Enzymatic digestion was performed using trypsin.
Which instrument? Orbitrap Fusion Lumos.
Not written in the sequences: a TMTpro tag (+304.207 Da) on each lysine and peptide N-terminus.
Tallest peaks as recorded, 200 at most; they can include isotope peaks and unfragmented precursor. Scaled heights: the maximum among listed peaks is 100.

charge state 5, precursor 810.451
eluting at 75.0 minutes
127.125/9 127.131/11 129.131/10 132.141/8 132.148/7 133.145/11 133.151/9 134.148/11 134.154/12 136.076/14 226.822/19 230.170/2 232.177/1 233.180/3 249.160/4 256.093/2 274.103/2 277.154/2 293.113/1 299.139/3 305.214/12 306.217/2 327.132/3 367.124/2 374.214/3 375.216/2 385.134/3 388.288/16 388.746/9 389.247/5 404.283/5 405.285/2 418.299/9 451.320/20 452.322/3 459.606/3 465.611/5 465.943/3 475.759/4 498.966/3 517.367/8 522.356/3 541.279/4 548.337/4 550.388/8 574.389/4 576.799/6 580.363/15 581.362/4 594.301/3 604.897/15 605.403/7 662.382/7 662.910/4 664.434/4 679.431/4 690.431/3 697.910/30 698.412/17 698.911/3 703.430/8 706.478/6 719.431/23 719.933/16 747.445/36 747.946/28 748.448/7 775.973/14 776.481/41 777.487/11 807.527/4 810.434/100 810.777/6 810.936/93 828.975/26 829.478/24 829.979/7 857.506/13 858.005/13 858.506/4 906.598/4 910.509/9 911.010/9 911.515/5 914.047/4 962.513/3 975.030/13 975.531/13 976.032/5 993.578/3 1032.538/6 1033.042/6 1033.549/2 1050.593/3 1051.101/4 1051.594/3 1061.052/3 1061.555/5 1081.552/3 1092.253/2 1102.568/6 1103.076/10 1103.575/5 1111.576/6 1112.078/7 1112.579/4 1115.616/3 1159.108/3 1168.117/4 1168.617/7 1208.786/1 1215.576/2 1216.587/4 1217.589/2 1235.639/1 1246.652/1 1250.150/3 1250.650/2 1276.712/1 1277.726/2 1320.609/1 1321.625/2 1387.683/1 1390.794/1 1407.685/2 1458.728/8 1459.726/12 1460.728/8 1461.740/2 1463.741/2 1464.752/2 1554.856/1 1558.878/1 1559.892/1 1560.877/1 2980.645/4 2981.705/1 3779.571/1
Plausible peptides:
  IVGESGDKVYYEN(+0.98)GTLYINDKPVEK	0.95
PTMs: deamidation on N13 | Formula: C159[13C]28H295N33[15N]8O56 | Monoisotopic mass: 4047.2199 Da | Intensity explained: 64% | Cleavages seen: 21 of 24 | Protein match: Signal peptidase I (lepB, Q6MPK1) | Order taken from the database: S5-D7, N19-D20
Peaks accounted for: 451.320: y1; 580.363: y2; 679.431: y3; 776.481: y4; 388.746: y4²⁺; 1208.786: y5; 604.897: y5²⁺; 719.431: y7²⁺; 775.973: y8²⁺; 857.506: y9²⁺; 914.047: y10²⁺; 1050.593: y13²⁺; 418.299: b1; 517.367: b2; 574.389: b3; 703.430: b4; 962.513: b7; 697.910: b8²⁺; 747.445: b9²⁺; 828.975: b10²⁺; 910.509: b11²⁺; 975.030: b12²⁺; 1032.538: b13²⁺; 1061.052: b14²⁺; 1111.576: b15²⁺; 1168.117: b16²⁺; 1102.568: b15-H2O²⁺; 1159.108: b16-H2O²⁺; 249.160: int. LY-CO; 256.093: int. GES-H2O; 274.103: int. GES; 277.154: int. LY; 293.113: int. YE; 299.139: int. YY-CO; 327.132: int. YY; 548.337: int. DK; 662.382: int. NDK; 858.506: int. KVYY; 136.076: Y immonium; 305.214: intact tag; 127.125: reporter ion; 127.131: reporter ion; 129.131: reporter ion; 132.141: reporter ion; 132.148: reporter ion; 133.145: reporter ion; 133.151: reporter ion; 134.148: reporter ion; 134.154: reporter ion; 306.217: intact tag isotope; 389.247: y4²⁺ isotope; 452.322: y1 isotope; 581.362: y2 isotope; 605.403: y5²⁺ isotope; 698.412: b8²⁺ isotope; 698.911: b8²⁺ 2nd isotope; 719.933: y7²⁺ isotope; 747.946: b9²⁺ isotope; 748.448: b9²⁺ 2nd isotope; 777.487: y4 isotope; 829.478: b10²⁺ isotope; 829.979: b10²⁺ 2nd isotope; 858.005: y9²⁺ isotope; 911.010: b11²⁺ isotope; 911.515: b11²⁺ 2nd isotope; 975.531: b12²⁺ isotope; 976.032: b12²⁺ 2nd isotope; 1033.042: b13²⁺ isotope; 1033.549: b13²⁺ 2nd isotope; 1051.101: y13²⁺ isotope; 1051.594: y13²⁺ 2nd isotope; 1061.555: b14²⁺ isotope; 1103.076: b15-H2O²⁺ isotope; 1103.575: b15-H2O²⁺ 2nd isotope; 1112.078: b15²⁺ isotope; 1112.579: b15²⁺ 2nd isotope; 1168.617: b16²⁺ isotope